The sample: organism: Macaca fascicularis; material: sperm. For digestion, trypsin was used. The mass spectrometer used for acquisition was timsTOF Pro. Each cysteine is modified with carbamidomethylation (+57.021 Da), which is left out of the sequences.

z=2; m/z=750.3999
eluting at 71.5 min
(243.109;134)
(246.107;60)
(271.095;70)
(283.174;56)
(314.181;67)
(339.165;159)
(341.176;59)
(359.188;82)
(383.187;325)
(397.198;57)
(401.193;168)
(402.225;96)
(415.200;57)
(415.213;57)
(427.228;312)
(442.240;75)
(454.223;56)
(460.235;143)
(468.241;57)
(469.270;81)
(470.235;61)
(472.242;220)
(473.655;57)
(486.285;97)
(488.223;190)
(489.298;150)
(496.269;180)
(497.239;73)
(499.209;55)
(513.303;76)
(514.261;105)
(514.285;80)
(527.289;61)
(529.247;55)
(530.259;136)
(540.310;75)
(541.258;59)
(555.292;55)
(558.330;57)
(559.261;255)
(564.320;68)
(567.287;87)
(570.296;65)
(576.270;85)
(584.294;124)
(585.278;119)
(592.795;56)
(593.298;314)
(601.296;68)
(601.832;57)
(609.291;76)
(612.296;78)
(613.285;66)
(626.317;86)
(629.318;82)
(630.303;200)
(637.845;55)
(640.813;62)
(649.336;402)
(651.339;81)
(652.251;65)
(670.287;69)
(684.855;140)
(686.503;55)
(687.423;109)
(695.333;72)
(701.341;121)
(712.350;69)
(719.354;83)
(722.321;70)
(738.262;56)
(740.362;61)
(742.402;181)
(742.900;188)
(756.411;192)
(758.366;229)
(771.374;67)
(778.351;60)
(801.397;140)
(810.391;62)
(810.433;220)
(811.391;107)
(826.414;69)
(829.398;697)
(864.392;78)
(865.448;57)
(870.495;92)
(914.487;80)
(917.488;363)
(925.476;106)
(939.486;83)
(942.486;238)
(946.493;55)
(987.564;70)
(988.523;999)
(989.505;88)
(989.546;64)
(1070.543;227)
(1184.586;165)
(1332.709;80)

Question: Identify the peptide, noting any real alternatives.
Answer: TGSLEAAQALQNLAL [confident, 99%]

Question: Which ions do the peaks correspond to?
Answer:
ion	m/z
b3	246.107
b4-H2O	341.176
b4	359.188
int ALQN	427.228
a5	460.235
b5	488.223
b6-H2O	541.258
y5	558.330
b6	559.261
b7-H2O	612.296
b7	630.303
b8-H2O	740.362
b8	758.366
b9-H2O	811.391
b9	829.398
y8	870.495
a10	914.487
b10-NH3	925.476
b10	942.486
b11	1070.543
b12	1184.586